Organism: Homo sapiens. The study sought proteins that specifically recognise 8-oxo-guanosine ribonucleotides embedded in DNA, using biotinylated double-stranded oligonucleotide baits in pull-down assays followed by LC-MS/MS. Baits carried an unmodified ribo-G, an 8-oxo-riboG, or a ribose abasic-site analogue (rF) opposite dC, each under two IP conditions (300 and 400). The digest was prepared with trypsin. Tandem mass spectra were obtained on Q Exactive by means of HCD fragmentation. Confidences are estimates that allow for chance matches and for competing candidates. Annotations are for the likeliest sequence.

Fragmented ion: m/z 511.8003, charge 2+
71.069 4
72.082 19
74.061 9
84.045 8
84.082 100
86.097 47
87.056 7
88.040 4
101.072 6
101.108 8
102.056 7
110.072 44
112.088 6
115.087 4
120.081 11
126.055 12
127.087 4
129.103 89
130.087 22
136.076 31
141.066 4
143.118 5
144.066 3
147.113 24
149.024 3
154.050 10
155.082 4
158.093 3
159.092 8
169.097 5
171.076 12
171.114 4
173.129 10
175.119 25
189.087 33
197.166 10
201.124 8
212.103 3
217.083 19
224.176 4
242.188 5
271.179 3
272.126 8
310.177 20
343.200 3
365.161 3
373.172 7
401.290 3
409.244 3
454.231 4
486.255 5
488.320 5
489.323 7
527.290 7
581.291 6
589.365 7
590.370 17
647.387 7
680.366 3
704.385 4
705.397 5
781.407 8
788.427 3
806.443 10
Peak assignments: Imm-V at 72.082, Imm-T at 74.061, Imm-K-NH3 at 84.082, Imm-L/I at 86.097, Imm-D at 88.040, a1 at 101.108, y1-H2O at 129.103, y1-NH3 at 130.087, Imm-Y at 136.076, y1 at 147.113, b2-H2O at 224.176, b2 at 242.188, int. VGD at 272.126, y2 at 310.177, int. TVGD at 373.172, y3 at 409.244, y5 at 581.291, y6 at 680.366, y7 at 781.407
Assignment: KLTVGDVYK
Assignment confidence: firm, 99%
Modifications: none
Elemental formula: C47H79N11O14
Monoisotopic mass: 1021.5808 Da
Error: +5.1 ppm
Bond coverage: 6 of 8
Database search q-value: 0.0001
Precursor neutral mass: 1021.586 Da
Order not fixed by the main ion series: K1-L2, G5-D6